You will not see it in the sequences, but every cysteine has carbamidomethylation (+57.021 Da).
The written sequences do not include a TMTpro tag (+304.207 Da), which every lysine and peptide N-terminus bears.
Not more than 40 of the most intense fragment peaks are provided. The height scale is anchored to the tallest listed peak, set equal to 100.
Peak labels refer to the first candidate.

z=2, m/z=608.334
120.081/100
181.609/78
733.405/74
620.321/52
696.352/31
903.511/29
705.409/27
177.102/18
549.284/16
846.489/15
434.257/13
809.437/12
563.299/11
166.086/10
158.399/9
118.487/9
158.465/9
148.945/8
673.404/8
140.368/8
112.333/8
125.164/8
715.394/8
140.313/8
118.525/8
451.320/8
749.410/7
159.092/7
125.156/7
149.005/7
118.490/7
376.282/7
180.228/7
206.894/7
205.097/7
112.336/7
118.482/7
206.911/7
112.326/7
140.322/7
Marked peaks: 166.086 y1 | 434.257 b1 | 563.299 b2 | 620.321 b3 | 733.405 b4 | 846.489 b5 | 903.511 b6 | 715.394 b4-H2O | 705.409 a4 | 177.102 GF-CO internal | 205.097 GF internal | 120.081 imm F
ID: EEGILGFF
Estimated confidence: 50%
Other contenders: EEGLLGFF 50%
Leucine and isoleucine cannot be told apart here.
Measured neutral mass: 1214.653 Da

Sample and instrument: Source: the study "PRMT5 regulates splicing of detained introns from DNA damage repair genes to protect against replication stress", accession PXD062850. Sampled organism(s): Homo sapiens. Protease: trypsin. The peptide ions were fragmented by HCD; the mass spectrometer was Orbitrap Eclipse.